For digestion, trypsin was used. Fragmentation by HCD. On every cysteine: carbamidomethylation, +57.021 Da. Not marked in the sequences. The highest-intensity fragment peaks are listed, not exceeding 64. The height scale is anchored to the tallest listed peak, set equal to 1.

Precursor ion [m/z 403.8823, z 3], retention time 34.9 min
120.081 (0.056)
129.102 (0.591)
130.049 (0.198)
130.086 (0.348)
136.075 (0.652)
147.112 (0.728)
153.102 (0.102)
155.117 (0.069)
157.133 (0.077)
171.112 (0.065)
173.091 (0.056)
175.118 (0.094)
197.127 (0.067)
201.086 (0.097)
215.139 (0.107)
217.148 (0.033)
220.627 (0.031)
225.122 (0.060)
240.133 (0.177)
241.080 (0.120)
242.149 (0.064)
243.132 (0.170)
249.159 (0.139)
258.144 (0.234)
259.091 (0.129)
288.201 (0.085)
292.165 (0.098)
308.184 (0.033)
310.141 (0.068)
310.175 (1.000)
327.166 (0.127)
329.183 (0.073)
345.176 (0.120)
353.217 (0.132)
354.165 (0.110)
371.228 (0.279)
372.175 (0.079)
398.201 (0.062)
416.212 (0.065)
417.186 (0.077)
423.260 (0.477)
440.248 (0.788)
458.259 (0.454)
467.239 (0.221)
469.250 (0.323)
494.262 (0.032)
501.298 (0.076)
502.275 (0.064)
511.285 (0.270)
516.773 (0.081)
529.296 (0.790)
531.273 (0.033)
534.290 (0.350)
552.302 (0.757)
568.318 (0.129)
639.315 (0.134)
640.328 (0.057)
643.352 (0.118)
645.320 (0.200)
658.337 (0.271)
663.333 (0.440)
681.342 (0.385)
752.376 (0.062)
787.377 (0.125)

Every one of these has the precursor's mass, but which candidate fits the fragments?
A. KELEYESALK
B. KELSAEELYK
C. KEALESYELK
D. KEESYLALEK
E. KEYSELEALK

B: KELSAEELYK. Counting the matched b and y ions gives 4 for A, 12 for B, 5 for C, 2 for D and 2 for E.

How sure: 99%
Explained peaks: 129.102 (y1-H2O); 130.086 (y1-NH3); 136.075 (immonium Y); 147.112 (y1); 173.091 (internal AE-CO); 201.086 (internal AE); 215.139 (internal EL-CO); 220.627 (b4-H2O²⁺); 225.122 (internal EL-H2O); 240.133 (b2-H2O); 241.080 (internal EE-H2O); 243.132 (internal EL); 258.144 (b2); 259.091 (internal EE); 292.165 (y2-H2O); 310.175 (y2); 353.217 (b3-H2O); 354.165 (internal EEL-H2O); 371.228 (b3); 372.175 (internal EEL); 423.260 (y3); 440.248 (b4-H2O); 458.259 (b4); 501.298 (a5); 511.285 (b5-H2O); 529.296 (b5); 534.290 (y4-H2O); 552.302 (y4); 640.328 (b6-H2O); 658.337 (b6); 663.333 (y5-H2O); 681.342 (y5); 752.376 (y6); 787.377 (b7)